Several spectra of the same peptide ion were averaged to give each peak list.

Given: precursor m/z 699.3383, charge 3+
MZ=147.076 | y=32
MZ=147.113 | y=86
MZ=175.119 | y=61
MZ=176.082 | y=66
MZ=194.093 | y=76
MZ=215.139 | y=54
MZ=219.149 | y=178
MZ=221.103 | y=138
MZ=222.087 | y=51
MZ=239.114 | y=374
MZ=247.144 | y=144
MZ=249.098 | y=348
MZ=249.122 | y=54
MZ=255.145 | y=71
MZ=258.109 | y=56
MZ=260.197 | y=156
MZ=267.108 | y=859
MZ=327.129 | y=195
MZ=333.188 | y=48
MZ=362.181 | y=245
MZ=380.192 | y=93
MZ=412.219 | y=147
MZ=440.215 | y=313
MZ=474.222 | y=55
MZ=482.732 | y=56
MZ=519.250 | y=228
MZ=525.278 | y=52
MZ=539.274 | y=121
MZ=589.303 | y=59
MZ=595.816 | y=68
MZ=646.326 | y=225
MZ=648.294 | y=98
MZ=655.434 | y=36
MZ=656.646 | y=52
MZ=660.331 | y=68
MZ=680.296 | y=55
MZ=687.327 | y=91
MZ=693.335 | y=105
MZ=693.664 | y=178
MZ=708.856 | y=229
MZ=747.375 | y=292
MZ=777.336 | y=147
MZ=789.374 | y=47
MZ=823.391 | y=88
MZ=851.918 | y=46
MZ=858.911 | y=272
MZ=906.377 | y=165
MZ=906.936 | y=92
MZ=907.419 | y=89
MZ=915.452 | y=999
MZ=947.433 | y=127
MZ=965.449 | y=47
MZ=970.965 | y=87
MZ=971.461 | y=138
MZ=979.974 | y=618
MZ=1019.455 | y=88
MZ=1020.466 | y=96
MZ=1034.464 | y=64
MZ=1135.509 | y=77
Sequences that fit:
1. HELANDRQLLEEESREQ [firm, 99%]
PTMs: none
Chemical formula: C85H138N28O34
Calculated mass: 2094.9930 Da
Matched intensity: 68%
Backbone bonds with an ion: 12 of 16
Organism: Escherichia coli
Stretches of unproven order: N5-D6, R7-Q8, S14-E16
Labelled peaks: 147.076 -> y1; 239.114 -> a2; 249.098 -> b2-H2O; 258.109 -> y2-H2O; 267.108 -> b2; 362.181 -> b3-H2O; 380.192 -> b3; 474.222 -> b8-NH3^2; 482.732 -> b8^2; 519.250 -> y4; 539.274 -> b9^2; 595.816 -> b10^2; 648.294 -> y5; 660.331 -> b11^2; 680.296 -> b6; 693.335 -> prec-H2O^3; 693.664 -> prec-NH3^3; 708.856 -> y11^2; 777.336 -> y6; 789.374 -> b13^2; 823.391 -> y13^2; 858.911 -> y14^2; 906.377 -> y7; 906.936 -> y15-NH3^2; 915.452 -> y15^2; 947.433 -> b8-NH3; 970.965 -> y16-H2O^2; 971.461 -> y16-NH3^2; 979.974 -> y16^2; 1019.455 -> y8; 1020.466 -> y8+i

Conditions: Sample source (organism): Escherichia coli. Fragmentation method: HCD.